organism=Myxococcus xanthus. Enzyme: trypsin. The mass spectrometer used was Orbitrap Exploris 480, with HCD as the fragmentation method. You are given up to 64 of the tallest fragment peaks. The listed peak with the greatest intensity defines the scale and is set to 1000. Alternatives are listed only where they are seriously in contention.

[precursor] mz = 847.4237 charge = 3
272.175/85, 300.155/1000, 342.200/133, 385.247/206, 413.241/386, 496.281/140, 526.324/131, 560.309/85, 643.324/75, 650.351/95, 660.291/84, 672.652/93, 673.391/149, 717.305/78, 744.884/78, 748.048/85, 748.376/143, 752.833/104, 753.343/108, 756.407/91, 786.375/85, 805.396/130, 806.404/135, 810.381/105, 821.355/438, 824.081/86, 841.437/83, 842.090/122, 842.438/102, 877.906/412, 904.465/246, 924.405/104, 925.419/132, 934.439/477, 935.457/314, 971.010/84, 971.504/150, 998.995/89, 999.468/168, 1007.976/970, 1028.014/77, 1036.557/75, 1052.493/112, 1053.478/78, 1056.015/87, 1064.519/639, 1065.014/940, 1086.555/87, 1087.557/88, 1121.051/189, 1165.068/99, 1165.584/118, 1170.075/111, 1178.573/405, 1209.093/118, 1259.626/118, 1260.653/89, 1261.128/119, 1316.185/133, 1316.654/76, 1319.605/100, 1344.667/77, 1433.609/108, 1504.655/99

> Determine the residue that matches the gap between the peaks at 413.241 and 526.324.
It works out to 113.083, which fits leucine or isoleucine (L/I) (residue mass 113.084).

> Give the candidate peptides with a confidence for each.
- ALDILFILHADHEQNC(+57.02)STTSVR, 99%

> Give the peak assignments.
b3 300.16 | y17 2+ 1007.98 | y18 2+ M+1 1065.01 | y18 2+ 1064.52 | y16 2+ 934.44 | y14 2+ 821.36 | y15 2+ 877.91 | y20 2+ 1178.57 | b4 413.24 | a4 385.25 | y19 2+ 1121.05 | y17-NH3 2+ 999.47 | b6 673.39 | internal LDI 342.20 | y16-H2O 2+ 925.42 | b5 526.32 | y9 1052.49 | y20-NH3 2+ 1170.08 | y12 1433.61 | y7 810.38 | y8 924.41 | y13 2+ 752.83 | y13 1504.66 | y6 650.35 | y18-NH3 2+ 1056.02 | y12 2+ 717.31 | b13 2+ 744.88

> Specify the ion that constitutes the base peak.
The peak at m/z 300.155 is assigned to b3, which represents the first 3 residues (ALD), charge 1+.

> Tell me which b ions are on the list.
b3, b4, b5, b6 and b13.